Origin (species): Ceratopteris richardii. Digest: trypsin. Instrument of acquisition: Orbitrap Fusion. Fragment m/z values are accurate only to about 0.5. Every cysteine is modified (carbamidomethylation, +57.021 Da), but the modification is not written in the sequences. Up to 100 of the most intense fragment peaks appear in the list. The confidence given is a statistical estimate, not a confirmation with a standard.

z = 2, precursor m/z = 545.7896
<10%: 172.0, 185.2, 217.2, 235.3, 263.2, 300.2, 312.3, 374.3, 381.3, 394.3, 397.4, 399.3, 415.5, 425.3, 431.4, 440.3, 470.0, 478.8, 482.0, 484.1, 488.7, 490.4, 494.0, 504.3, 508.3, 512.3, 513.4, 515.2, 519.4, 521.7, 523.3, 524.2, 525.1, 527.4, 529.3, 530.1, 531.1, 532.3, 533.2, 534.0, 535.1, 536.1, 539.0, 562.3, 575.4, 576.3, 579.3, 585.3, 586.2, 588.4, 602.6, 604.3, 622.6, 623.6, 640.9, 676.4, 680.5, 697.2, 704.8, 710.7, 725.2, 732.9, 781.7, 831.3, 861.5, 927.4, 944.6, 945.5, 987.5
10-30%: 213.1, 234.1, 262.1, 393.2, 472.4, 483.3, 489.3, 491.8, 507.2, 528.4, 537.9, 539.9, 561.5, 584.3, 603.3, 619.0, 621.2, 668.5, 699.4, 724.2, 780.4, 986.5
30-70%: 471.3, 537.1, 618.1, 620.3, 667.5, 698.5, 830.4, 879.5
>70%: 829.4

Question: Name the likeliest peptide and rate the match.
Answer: NFMNLPNIK (near certain)

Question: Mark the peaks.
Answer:
ion	m/z
y7	829.4
y4	471.3
y6	698.5
precursor-18(2+)	537.1
y7 isotope	830.4
b5	620.3
a2	234.1
b2	262.1
b3	393.2
y6 isotope	699.4
y5	584.3
y4 isotope	472.4
b5 isotope	621.2
b5-17	603.3
b4	507.2
b8	944.6
b8 isotope	945.5
b5-17 isotope	604.3
b8-17	927.4
y5 isotope	585.3
b4 isotope	508.3
b3 isotope	394.3
y3	374.3

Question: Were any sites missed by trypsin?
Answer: No site was missed.

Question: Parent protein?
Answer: Ribulose bisphosphate carboxylase/oxygenase activase, chloroplastic (KP509_28G001900, A0A8T2RAE8), residues 155 to 163; number of other genes with the same peptide: 4.

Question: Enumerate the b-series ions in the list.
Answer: b2, b3, b4, b5 and b8.

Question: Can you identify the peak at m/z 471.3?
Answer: Assignment for m/z 471.3: y4, i.e. the last 4 residues (PNIK), charge 1+.